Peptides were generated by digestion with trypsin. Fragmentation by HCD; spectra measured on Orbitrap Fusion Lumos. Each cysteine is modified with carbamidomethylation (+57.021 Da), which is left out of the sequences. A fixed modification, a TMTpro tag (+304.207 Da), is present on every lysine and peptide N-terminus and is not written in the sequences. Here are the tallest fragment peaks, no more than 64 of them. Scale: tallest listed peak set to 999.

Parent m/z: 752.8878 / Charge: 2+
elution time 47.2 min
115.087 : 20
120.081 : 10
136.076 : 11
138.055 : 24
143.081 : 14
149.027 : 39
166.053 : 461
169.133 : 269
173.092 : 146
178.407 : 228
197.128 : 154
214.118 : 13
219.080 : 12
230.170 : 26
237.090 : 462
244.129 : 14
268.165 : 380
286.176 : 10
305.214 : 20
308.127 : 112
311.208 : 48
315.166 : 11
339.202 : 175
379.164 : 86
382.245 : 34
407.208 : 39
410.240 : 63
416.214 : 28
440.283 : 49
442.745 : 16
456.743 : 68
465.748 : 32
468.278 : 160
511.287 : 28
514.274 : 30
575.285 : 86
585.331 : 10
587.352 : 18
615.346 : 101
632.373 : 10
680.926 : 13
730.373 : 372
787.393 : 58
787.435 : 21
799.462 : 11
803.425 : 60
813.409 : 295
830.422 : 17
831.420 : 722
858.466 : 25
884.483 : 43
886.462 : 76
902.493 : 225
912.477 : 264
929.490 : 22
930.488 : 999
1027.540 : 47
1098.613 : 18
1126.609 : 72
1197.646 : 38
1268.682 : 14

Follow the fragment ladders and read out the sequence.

Neutral precursor mass: 1503.761 Da, from m/z 752.8878 at charge 2+.

y series, C-terminal residue first, counted from water plus a proton (19.018):
y1 166.053: +147.035 = M(+15.99)
y2 237.090: +71.037 = A
y3 308.127: +71.037 = A
y4 379.164: +71.037 = A
y6 575.285: +196.121 = a gap, perhaps P + V
Gap between the last y ion and the whole peptide (MH+): 929.48 = an unassigned stretch

Series: b; read from: N-terminus; start: a proton (1.007):
b1 468.278: +467.271 = Y with the terminal +304.21
b2 615.346: +147.068 = F
b3 730.373: +115.027 = D
b4 831.420: +101.047 = T
b5 930.488: +99.068 = V
b6 1027.540: +97.052 = P
b7 1126.609: +99.069 = V
b8 1197.646: +71.037 = A
b9 1268.682: +71.036 = A
The whole peptide (MH+ - H2O) lies 218.08 above the last b ion, matching a gap, perhaps A + M(+15.99), or M + S

The peptide comes out as YFDTVPVAAAM(+15.99), calculated mass 1503.760 Da.

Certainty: confident, 99%
Identified fragments: 930.488 is b5, 831.420 is b4, 237.090 is y2, 166.053 is y1, 268.165 is PVA internal, 730.373 is b3, 813.409 is b4-H2O, 169.133 is VP-CO internal, 912.477 is b5-H2O, 902.493 is a5, 339.202 is PVAA internal, 468.278 is b1, 197.128 is VP internal, 173.092 is y2-CH4SO, 308.127 is y3, 615.346 is b2, 575.285 is y6, 379.164 is y4, 1126.609 is b7, 410.240 is PVAAA internal, 803.425 is a4, 440.283 is a1, 1027.540 is b6, 1197.646 is b8, 511.287 is y6-CH4SO, 115.087 is AA-CO internal, 305.214 is cleaved tag, 1098.613 is a7, 587.352 is a2, 244.129 is y3-CH4SO, 1268.682 is b9, 143.081 is AA internal, 214.118 is AAA internal, 219.080 is y2-H2O, 136.076 is Imm-Y, 315.166 is y4-CH4SO, 120.081 is Imm-F